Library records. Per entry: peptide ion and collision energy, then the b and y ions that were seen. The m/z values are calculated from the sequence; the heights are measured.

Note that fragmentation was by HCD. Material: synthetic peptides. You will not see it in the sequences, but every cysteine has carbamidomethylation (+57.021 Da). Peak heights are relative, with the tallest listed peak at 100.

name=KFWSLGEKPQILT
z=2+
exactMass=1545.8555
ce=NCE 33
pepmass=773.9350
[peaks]
120.066, 18% (y1); 233.150, 45% (y2); 276.171, 100% (b2); 462.250, 95% (b3); 537.293, 9% (b9++); 549.282, 32% (b4); 571.345, 86% (y5); 601.322, 27% (b10++); 657.864, 86% (b11++); 662.366, 82% (b5)
699.440, 32% (y6); 714.406, 59% (b12++); 719.388, 18% (b6); 828.483, 9% (y7); 848.430, 68% (b7); 885.504, 55% (y8); 976.525, 45% (b8); 998.588, 23% (y9); 1085.620, 45% (y10); 1201.636, 14% (b10)
1271.699, 36% (y11); 1314.720, 9% (b11); 1418.768, 9% (y12)

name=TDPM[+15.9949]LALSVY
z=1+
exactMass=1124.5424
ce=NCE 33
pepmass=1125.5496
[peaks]
314.135, 5% (b3); 461.170, 36% (b4); 574.254, 50% (b5); 645.291, 100% (b6); 758.375, 42% (b7); 845.407, 15% (b8); 909.475, 6% (y8); 944.476, 5% (b9)

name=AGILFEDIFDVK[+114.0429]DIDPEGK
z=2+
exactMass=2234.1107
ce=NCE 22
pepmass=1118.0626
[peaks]
204.134, 12% (y2); 242.150, 13% (b3); 355.234, 10% (b4); 430.230, 100% (y4); 502.302, 17% (b5); 545.257, 44% (y5); 631.345, 15% (b6); 658.341, 15% (y6); 746.372, 25% (b7); 773.368, 35% (y7)
859.456, 34% (b8); 867.415, 4% (y14++); 940.949, 26% (y15++); 997.491, 30% (y16++); 1006.524, 22% (b9); 1015.505, 37% (y8); 1016.499, 13% (b17++); 1054.033, 6% (y17++); 1082.544, 4% (y18++); 1114.574, 24% (y9)
1121.551, 24% (b10); 1220.620, 24% (b11); 1229.601, 37% (y10); 1376.669, 50% (y11); 1462.758, 16% (b12); 1489.753, 13% (y12); 1577.785, 6% (b13); 1604.780, 21% (y13); 1690.869, 18% (b14); 1733.823, 14% (y14)
1805.896, 29% (b15); 1880.891, 5% (y15)

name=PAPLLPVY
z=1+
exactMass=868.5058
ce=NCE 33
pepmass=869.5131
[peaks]
169.097, 16% (b2); 266.150, 26% (b3); 281.150, 2% (y2); 378.202, 49% (y3); 379.234, 100% (b4); 491.286, 14% (y4); 492.318, 66% (b5); 589.371, 7% (b6); 688.439, 4% (b7); 701.423, 11% (y6)

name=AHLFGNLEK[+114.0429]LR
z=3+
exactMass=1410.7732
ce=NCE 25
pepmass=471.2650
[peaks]
175.119, 14% (y1); 209.103, 36% (b2); 265.674, 5% (y3++); 288.203, 36% (y2); 320.664, 8% (b6++); 322.187, 21% (b3); 330.195, 4% (y4++); 377.206, 5% (b7++); 386.737, 21% (y5++); 441.727, 2% (b8++)
443.759, 2% (y6++); 469.256, 9% (b4); 472.270, 4% (y7++); 526.277, 15% (b5); 530.341, 100% (y3); 545.804, 10% (y8++); 562.796, 4% (b9++); 602.346, 18% (y9++); 619.338, 1% (b10++); 640.320, 97% (b6)
659.383, 87% (y4); 753.404, 30% (b7); 772.468, 11% (y5); 882.447, 6% (b8); 886.510, 2% (y6); 943.532, 5% (y7)

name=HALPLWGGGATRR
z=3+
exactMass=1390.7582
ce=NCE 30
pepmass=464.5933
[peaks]
175.119, 9% (y1); 209.103, 48% (b2); 322.187, 15% (b3); 337.688, 5% (y7++); 419.240, 2% (b4); 430.728, 9% (y8++); 487.270, 4% (y9++); 531.280, 3% (b11++); 532.324, 8% (b5); 535.796, 100% (y10++)
592.338, 76% (y11++); 609.331, 2% (b12++); 617.348, 2% (y6); 627.857, 75% (y12++); 674.369, 9% (y7); 860.449, 4% (y8)